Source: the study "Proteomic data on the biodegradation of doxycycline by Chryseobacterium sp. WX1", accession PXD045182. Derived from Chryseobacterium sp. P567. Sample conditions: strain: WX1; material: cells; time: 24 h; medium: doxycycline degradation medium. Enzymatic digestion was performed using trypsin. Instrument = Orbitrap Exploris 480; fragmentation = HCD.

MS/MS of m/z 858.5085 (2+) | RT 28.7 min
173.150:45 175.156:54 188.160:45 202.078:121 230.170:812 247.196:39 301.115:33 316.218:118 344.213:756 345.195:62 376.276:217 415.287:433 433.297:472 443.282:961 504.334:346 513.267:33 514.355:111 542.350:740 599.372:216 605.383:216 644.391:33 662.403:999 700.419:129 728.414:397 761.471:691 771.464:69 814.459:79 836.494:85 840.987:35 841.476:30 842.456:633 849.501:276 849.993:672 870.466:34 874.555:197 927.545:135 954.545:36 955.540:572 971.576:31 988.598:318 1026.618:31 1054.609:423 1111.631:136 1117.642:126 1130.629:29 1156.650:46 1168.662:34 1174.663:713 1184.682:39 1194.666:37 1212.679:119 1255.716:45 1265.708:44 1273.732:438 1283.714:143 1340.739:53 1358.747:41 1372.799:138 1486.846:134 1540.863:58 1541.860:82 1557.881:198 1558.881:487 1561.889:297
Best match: [TMT6plex]-NVVGENLVGTAGK[TMT6plex] - 99%
Mods: a TMT 6/10/11-plex tag on the N-terminus and a TMT 6/10/11-plex tag on K13
Formula: C69[13C]8H132N18[15N]2O23
Calculated mass: 1714.9983 Da
Explained intensity: 87%
Backbone bonds with an ion: 12 of 12
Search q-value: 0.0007
Measured neutral mass: 1715.002 Da
Stretches of unproven order: none
What each peak is: whole tag 230.170; internal GEN 301.115; a1 316.218; b1 344.213; y1 376.276; a2 415.287; y2 433.297; b2 443.282; y3 504.334; a3 514.355; b3 542.350; b4 599.372; y4 605.383; y5-H2O 644.391; y5 662.403; a5 700.419; b5 728.414; y6 761.471; a6 814.459; b6 842.456; prec-H2O++ 849.501; prec-NH3++ 849.993; y7 874.555; a7 927.545; b7 955.540; y8-NH3 971.576; y8 988.598; a8 1026.618; b8 1054.609; b9 1111.631; y9 1117.642; y10-H2O 1156.650; y10 1174.663; a10 1184.682; b10-H2O 1194.666; b10 1212.679; y11-H2O 1255.716; b11-H2O 1265.708; y11 1273.732; b11 1283.714; b12 1340.739; y12 1372.799